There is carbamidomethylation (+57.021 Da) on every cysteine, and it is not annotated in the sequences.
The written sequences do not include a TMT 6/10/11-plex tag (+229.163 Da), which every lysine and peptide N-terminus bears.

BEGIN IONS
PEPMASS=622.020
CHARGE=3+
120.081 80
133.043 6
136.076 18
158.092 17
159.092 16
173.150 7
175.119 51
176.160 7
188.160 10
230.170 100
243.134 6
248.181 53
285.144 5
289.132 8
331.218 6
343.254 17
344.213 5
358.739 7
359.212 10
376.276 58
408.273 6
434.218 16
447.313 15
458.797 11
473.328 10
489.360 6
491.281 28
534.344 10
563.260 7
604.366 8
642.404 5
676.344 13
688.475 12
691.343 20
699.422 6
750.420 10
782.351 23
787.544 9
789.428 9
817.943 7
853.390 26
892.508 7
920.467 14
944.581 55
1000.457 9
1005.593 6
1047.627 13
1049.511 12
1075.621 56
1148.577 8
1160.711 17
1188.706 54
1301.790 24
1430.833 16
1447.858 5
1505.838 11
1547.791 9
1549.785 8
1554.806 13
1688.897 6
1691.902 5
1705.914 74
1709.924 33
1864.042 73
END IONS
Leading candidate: EKVEMILEQMR (near certain)
Modified residues: only the fixed ones
Calculated mass: 1863.0364 Da
Explained intensity: 49%
Bond coverage: 9 of 10
Precursor neutral mass: 1863.038 Da
Order not shown by the fragments: Q9-M10
Interpreted peaks: y1-NH3 at 158.092, y1 at 175.119, intact tag at 230.170, y2-NH3 at 289.132, a1 at 331.218, b2²⁺ at 358.739, b1 at 359.212, b3²⁺ at 408.273, y3 at 434.218, y4 at 563.260, y5 at 676.344, a2 at 688.475, a3 at 787.544, y6 at 789.428, y7 at 920.467, b4 at 944.581, a5 at 1047.627, y8 at 1049.511, b5 at 1075.621, y9 at 1148.577, a6 at 1160.711, b6 at 1188.706, b7 at 1301.790, b8 at 1430.833, y10 at 1505.838, precursor at 1864.042

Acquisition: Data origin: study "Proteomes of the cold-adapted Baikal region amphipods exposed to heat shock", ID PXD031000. The sample: organism: Eulimnogammarus verrucosus; material: whole body; mixed conditions: heat shock (24.6 °C, 24 h), control 6 °C before and after exposition, pooled reference. Digestion enzyme: trypsin. These spectra were measured on Q Exactive. Where isotope peaks gave a fragment's charge, it was converted to its singly charged m/z.